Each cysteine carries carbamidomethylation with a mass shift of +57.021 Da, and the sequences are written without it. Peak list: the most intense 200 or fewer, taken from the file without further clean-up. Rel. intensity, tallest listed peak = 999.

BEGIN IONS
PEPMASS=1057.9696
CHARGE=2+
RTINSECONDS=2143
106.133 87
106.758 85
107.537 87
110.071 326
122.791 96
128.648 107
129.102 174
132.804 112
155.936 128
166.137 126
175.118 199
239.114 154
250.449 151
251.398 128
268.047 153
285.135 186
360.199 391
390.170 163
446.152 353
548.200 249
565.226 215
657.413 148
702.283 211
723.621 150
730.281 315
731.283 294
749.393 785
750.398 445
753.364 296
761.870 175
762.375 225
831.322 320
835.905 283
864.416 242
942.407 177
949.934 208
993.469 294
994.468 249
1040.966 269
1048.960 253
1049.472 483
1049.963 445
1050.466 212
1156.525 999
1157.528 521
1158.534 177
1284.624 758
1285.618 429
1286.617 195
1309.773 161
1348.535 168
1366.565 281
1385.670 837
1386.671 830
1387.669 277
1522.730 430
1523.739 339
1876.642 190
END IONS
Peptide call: SENDFHTKYEDFLEGQR
ID confidence: 99%
Competing matches: n/a
Mass error: -4.5 ppm; Share of listed intensity explained: 77%; Cleavages seen: 11 of 16; Measured neutral mass: 2113.925 Da; Order taken from the database: S1-E2, N3-D4, F12-E14, G15-Q16
Annotation: 175.118 is y1; 360.199 is y3; 749.393 is y6; 864.416 is y7; 993.469 is y8; 1156.525 is y9; 1284.624 is y10; 1385.670 is y11; 1522.730 is y12; 761.870 is y12(2+); 949.934 is y15(2+); 446.152 is b4; 730.281 is b6; 831.322 is b7; 1366.565 is b11; 753.364 is y12-NH3(2+); 942.407 is b8-NH3; 1348.535 is b11-H2O; 702.283 is a6; 1048.960 is precursor-H2O(2+); 1049.472 is precursor-NH3(2+); 239.114 is int(HT); 285.135 is int(FH); 110.071 is H immonium; 731.283 is b6 isotope; 750.398 is y6 isotope; 762.375 is y12(2+) isotope; 994.468 is y8 isotope; 1157.528 is y9 isotope; 1158.534 is y9 2nd isotope; 1285.618 is y10 isotope; 1286.617 is y10 2nd isotope; 1386.671 is y11 isotope; 1387.669 is y11 2nd isotope; 1523.739 is y12 isotope

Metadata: Sample: Prevotella intermedia ATCC 25611 = DSM 20706. The proteins had been digested by trypsin. Analysis was carried out on Orbitrap Fusion Lumos.